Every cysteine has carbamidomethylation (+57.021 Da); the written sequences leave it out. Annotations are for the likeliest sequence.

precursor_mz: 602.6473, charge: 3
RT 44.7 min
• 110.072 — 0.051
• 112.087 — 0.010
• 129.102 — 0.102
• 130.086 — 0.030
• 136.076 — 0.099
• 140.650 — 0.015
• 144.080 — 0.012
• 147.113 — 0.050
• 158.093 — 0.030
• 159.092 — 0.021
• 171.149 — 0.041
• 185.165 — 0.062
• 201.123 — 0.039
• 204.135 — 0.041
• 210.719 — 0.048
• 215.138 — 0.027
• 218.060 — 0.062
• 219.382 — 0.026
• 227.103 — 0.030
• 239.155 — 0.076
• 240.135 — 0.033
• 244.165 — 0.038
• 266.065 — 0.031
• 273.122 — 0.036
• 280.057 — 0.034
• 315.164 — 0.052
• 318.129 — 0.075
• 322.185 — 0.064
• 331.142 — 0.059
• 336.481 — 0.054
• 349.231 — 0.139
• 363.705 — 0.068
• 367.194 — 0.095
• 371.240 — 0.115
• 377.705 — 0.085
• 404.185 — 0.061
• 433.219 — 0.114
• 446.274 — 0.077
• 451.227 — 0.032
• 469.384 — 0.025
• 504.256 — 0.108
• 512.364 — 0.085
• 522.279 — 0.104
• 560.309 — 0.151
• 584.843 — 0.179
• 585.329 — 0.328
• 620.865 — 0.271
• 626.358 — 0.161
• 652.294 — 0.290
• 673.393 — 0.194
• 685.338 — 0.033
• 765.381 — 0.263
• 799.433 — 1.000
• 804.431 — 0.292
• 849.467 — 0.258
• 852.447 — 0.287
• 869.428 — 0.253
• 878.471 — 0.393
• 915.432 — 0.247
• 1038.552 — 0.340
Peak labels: 446.274 is y4; 560.309 is y5; 673.393 is y6; 433.219 is b4; 504.256 is b5; 377.705 is b7^2; 869.428 is b8; 158.093 is y1-NH3; 110.072 is imm. H; 112.087 is imm. R-NH3; 136.076 is imm. Y
Leading candidate: [Gln->pyro-Glu]-QLHAALHDYTLNSALR
Match confidence: 90%
PTMs: cyclisation to pyroglutamate on the N-terminus
Calculated monoisotopic mass: 1804.9220 Da
Precursor error: -1.1 ppm
Matched intensity: 16%
Bonds covered: 7 of 15
Protein: AMMECR1 domain-containing protein (CHLRE_03g146687v5, A0A2K3DVJ2)
Organism: Chlamydomonas reinhardtii
Precursor neutral mass: 1804.920 Da
Order not shown by the fragments: Q1-A4, L6-H7, Y9-T10, S13-R16

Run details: Species sampled: Chlamydomonas reinhardtii. Experimental condition: material: cells, membrane-enriched pellet; treatment: UV-B; time: 16 h; medium: High Salt Medium. The peptides come from proteins digested with trypsin. Which instrument? Q Exactive HF.